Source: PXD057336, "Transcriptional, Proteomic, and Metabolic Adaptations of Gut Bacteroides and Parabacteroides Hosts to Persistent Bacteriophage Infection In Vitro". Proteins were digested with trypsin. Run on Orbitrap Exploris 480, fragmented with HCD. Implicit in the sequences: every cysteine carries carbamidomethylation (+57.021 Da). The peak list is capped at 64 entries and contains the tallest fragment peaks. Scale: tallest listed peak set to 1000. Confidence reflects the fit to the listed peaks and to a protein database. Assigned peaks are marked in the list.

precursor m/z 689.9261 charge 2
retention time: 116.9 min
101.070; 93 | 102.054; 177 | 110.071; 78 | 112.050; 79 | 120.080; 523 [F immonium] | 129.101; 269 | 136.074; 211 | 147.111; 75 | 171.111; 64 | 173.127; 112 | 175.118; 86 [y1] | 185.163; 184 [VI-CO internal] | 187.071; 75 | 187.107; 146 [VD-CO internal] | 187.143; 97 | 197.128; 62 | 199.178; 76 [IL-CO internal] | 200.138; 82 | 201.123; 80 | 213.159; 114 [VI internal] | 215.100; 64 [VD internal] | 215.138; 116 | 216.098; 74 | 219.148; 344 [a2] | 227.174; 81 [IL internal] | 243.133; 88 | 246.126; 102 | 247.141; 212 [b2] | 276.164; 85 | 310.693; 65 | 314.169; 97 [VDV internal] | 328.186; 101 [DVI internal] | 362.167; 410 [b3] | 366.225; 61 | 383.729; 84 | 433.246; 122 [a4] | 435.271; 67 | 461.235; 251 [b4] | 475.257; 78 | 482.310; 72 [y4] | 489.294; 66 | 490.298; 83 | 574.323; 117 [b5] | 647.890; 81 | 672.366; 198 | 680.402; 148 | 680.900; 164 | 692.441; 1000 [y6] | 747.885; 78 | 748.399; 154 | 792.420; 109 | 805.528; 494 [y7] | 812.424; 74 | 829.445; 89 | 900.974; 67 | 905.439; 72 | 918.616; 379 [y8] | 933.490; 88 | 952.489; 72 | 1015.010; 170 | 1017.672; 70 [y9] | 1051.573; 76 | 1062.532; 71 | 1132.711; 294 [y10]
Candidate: FVDVILPLPLPR [near certain]
Calculated mass: 1377.8384 Da | Error: -0.6 ppm | Matched intensity: 55% | Bonds covered: 7 of 11 | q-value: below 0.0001 | Order not shown by the fragments: F1-V2, P7-L8, P9-P11